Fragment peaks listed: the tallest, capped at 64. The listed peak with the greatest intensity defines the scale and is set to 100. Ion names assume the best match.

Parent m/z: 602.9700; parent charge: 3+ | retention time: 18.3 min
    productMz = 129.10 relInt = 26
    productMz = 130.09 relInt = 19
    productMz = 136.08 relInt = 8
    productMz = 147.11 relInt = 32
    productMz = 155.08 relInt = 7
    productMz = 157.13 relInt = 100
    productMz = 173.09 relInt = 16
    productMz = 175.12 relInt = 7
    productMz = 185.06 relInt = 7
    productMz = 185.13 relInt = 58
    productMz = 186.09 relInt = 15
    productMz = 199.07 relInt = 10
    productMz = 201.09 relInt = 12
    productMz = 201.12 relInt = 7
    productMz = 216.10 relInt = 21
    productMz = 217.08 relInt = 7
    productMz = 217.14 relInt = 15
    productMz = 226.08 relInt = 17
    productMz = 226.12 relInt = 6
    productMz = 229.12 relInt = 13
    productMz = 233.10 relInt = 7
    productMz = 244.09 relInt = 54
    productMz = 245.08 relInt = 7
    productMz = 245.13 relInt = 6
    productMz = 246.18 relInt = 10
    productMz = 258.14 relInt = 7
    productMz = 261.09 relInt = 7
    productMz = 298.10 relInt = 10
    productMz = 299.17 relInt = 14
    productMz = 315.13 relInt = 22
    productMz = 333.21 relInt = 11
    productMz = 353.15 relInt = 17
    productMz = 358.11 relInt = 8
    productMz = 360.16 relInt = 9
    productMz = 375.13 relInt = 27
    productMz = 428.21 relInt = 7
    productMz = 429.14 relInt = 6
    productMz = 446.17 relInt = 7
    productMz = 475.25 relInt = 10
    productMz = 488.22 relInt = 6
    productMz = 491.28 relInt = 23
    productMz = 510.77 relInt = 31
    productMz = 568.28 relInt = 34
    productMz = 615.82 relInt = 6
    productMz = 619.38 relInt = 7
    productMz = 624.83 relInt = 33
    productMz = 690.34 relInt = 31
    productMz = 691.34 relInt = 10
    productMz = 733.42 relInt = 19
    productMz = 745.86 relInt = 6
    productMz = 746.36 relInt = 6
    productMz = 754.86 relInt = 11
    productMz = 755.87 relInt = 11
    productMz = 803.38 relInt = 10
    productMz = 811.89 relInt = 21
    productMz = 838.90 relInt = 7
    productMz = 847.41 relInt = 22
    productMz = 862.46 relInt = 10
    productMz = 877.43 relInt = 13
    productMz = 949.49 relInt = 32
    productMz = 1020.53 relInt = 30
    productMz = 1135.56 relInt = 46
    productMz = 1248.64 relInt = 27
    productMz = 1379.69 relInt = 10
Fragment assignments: 147.11 = y(1) +K | 246.18 = y(2) +V | 333.21 = y(3) +S | 491.28 = y(5) +GT | 619.38 = y(6) +K | 733.42 = y(7) +N | 862.46 = y(8) +E | 949.49 = y(9) +S | 475.25 = y(9)++ | 1020.53 = y(10) +A | 510.77 = y(10)++ | 1135.56 = y(11) +D | 568.28 = y(11)++ | 1248.64 = y(12) +L | 624.83 = y(12)++ | 1379.69 = y(13) +M | 690.34 = y(13)++ | 754.86 = y(14)++ +E | 811.89 = y(15)++ +N | 847.41 = y(16)++ +A | 185.13 = b(2) +LA | 299.17 = b(3) +N | 428.21 = b(4) +E | 129.10 = y(1)-H2O | 130.09 = y(1)-NH3 | 615.82 = y(12)-H2O++ | 745.86 = y(14)-H2O++ | 746.36 = y(14)-NH3++ | 803.38 = y(15)-NH3++ | 838.90 = y(16)-NH3++ | 157.13 = a(2) | 186.09 = internal-AN | 199.07 = internal-SE-H2O | 201.12 = internal-LD-CO | 216.10 = internal-NE-CO | 217.08 = internal-SE | 217.14 = internal-ML-CO | 226.08 = internal-NE-H2O | 229.12 = internal-LD | 233.10 = internal-EM-CO | 244.09 = internal-NE | 245.13 = internal-ML | 261.09 = internal-EM | 315.13 = internal-ANE | 360.16 = internal-MLD | 375.13 = internal-NEM | 446.17 = internal-ANEM | 488.22 = internal-NEML
Best candidate: LANEMLDASENKGTSVK, confident, 99%
Calculated monoisotopic mass: 1805.8829 Da | Precursor mass error: +2.9 ppm | Bond coverage: 15 of 16 | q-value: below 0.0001 | Source protein: Small ribosomal subunit protein uS7 (rpsG, B6EPR6) | Location: 120-136 | Species: Aliivibrio salmonicida | Precursor neutral mass: 1805.888 Da

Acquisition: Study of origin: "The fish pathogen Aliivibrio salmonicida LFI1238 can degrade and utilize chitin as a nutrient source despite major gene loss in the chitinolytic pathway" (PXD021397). Taxonomy: Aliivibrio salmonicida LFI1238. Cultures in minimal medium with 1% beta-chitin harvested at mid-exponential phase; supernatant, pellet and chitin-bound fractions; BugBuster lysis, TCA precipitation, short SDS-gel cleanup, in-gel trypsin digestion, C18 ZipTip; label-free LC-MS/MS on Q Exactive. Sample details: strain: LFI1238; medium: minimal medium with 1% beta-chitin as sole carbon source; time: mid-exponential phase. The proteins had been digested by trypsin. Instrument: Q Exactive, HCD.